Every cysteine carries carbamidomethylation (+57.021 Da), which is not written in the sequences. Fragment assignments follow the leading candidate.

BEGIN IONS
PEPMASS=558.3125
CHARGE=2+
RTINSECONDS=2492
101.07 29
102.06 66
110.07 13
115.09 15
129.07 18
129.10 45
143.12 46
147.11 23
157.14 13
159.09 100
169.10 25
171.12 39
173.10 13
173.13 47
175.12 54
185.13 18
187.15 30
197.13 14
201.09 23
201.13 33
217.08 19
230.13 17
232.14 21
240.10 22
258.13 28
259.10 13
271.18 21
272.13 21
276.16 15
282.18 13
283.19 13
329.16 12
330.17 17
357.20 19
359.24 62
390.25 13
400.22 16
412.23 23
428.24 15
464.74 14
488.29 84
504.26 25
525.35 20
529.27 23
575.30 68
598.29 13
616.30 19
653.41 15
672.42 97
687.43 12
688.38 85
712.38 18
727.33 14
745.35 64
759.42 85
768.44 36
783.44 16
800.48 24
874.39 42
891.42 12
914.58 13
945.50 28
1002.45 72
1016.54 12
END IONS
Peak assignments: {"101.07": "immonium Q", "143.12": "a2", "159.09": "immonium W", "171.12": "b2", "175.12": "y1", "329.16": "int. AWA", "357.20": "b3", "428.24": "b4", "464.74": "y8-NH3++", "504.26": "y4", "575.30": "y5", "688.38": "y6", "759.42": "y7", "945.50": "y8", "1016.54": "y9"}
Candidates:
1. VAWALANQSR, fairly high, 90%
PTMs: none; Elemental formula: C49H78N16O14; Monoisotopic mass: 1114.5883 Da; Mass error: +19.8 ppm; Organism: Carnobacterium maltaromaticum; Observed mass: 1114.610 Da; Order not fixed by the main ion series: N7-S9
Likely also present: KAAEESEEQIAEALR/3 at m/z 558.62, with b3 271.18, y3 359.24, b4 400.22, y4 488.29, b5 529.27, b6 616.30, y6 672.42, b7 745.35, y7 800.48, b8 874.39, b9 1002.45

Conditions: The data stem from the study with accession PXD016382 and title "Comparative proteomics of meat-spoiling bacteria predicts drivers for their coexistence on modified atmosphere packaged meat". Recorded for this sample: material: bacterial cells; medium: meat simulation medium; time: exponential growth phase. Proteins were subjected to digestion with trypsin. Data were collected with HCD fragmentation on Q Exactive HF-X.